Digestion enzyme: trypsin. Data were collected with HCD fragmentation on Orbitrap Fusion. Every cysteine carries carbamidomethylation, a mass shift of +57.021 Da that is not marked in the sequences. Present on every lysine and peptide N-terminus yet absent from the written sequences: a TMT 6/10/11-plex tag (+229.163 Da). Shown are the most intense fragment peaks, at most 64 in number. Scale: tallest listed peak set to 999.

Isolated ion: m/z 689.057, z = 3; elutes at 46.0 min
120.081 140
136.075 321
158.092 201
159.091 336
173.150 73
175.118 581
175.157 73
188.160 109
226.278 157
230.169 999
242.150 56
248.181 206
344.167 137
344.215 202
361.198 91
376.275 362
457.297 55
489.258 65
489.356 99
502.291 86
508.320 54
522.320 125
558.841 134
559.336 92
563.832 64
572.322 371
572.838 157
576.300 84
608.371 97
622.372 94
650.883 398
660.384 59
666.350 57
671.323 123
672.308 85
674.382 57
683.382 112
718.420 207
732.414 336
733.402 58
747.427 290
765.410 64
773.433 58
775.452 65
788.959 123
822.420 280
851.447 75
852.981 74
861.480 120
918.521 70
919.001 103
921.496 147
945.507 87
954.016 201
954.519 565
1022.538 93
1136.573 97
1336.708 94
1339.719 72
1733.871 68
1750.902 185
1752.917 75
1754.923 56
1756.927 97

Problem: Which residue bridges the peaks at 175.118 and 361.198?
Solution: It works out to 186.080, which fits tryptophan (W) (residue mass 186.079).

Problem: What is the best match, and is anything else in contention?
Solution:
1. NLDKNTVGYLQWR: 99%

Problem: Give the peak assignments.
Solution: Imm-Y (136.075), y(1)-NH3 (158.092), Imm-W (159.091), y(1) (175.118), intact tag (230.169), internal LQ (242.150), y(2)-NH3 (344.167), b(1) (344.215), y(2) (361.198), b(2) (457.297), y(3) (489.258), b(5)(2+) (522.320), b(6)-H2O(2+) (563.832), b(3) (572.322), b(6)(2+) (572.838), b(7)(2+) (622.372), b(8)(2+) (650.883), p-NH3(3+) (683.382), b(9)(2+) (732.414), y(10)(2+) (747.427), y(5) (765.410), b(10)(2+) (788.959), y(6) (822.420), b(11)(2+) (852.981), y(12)(2+) (861.480), y(7) (921.496), y(8) (1022.538), y(9) (1136.573)

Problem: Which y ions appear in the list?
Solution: y1, y2, y3, y5, y6, y7, y8, y9, y10 and y12.

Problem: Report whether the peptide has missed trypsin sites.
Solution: 1 skipped, after K4.